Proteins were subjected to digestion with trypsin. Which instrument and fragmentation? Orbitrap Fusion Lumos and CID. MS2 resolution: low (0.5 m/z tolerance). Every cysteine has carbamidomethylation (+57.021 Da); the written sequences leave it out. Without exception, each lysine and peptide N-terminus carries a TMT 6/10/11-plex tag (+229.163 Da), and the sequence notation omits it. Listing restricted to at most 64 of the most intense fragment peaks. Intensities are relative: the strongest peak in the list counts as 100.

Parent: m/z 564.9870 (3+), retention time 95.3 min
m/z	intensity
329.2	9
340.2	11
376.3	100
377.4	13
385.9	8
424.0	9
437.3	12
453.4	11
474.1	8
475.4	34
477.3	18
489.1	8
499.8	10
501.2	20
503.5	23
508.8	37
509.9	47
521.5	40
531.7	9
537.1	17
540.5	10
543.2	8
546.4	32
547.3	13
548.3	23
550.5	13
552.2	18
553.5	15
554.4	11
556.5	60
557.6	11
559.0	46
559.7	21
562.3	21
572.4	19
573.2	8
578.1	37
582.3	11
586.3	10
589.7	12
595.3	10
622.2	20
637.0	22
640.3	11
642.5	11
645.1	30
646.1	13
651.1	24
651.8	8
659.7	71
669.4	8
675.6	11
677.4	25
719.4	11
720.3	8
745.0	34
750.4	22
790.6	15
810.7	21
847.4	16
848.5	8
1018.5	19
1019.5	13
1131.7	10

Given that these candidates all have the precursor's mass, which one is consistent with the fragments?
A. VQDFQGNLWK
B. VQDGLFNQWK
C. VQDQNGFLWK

A fits best. b and y ion matches: 10 for A, 5 for B and 7 for C.

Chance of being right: 99%
What each peak is: 376.3 [y1]; 659.7 [b9++]; 509.9 [b7++]; 559.0 [p-H2O+++]; 562.3 [y2]; 572.4 [b3]; 1018.5 [b7]; 847.4 [b5]; 377.4 [y1 iso1]; 1019.5 [b7 iso1]; 719.4 [b4]; 675.6 [y3]; 1131.7 [b8]; 329.2 [b1]; 424.0 [y5++]; 573.2 [b3 iso1]; 848.5 [b5 iso1]